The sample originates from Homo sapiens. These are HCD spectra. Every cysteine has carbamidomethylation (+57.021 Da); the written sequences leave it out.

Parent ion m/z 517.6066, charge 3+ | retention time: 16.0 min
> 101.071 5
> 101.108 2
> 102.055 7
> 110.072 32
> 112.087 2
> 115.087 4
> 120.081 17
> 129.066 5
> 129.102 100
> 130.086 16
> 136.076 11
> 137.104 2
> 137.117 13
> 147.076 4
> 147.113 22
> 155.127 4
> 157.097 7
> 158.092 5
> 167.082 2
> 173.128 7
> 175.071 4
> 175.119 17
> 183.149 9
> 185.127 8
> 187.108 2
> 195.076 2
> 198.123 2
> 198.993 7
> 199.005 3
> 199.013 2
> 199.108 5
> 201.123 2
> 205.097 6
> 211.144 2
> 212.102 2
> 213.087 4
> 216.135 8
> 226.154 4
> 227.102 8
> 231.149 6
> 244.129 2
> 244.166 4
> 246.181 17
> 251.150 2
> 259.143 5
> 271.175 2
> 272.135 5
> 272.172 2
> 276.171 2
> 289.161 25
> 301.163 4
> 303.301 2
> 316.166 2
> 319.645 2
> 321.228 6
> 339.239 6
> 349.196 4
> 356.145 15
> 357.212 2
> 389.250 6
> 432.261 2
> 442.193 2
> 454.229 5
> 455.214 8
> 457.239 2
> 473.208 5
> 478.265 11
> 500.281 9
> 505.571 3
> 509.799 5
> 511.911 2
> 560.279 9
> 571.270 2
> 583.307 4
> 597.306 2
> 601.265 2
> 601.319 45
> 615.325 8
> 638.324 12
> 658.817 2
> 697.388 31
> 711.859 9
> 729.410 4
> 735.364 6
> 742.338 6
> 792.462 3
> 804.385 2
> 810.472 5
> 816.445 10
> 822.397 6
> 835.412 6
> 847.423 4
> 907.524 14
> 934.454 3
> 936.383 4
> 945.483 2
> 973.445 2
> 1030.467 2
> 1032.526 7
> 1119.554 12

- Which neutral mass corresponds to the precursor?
  Subtract 1.00728 from the m/z and multiply the result by 3: 1549.798 Da.

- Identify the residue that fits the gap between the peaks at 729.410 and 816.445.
  Difference 87.035, in line with serine (S) (residue mass 87.032).

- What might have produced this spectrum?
  KFGVSSESKPEEVK
Estimated confidence: confident

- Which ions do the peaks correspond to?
  a1 101.108
E immonium 102.055
F immonium 120.081
y1-H2O 129.102
y1-NH3 130.086
y1 147.113
b3-H2O²⁺ 158.092
internal GVS 244.129
y2 246.181
b2-NH3 259.143
b2 276.171
y5²⁺ 301.163
b3-NH3 316.166
internal PEE 356.145
y3-H2O 357.212
b4 432.261
internal PEEV 455.214
y10²⁺ 560.279
y5-H2O 583.307
y5 601.319
y12²⁺ 638.324
y13²⁺ 711.859
y6 729.410
b7 735.364
b8-H2O 804.385
y7 816.445
b8 822.397
y8 945.483
y9 1032.526
y10 1119.554
Probable second peptide in the scan: KPIPLENPK (2+, m/z 518.31): b2 226.154, y2 244.166, b3 339.239, y6 697.388, b7 792.462, y7 810.472, y8 907.524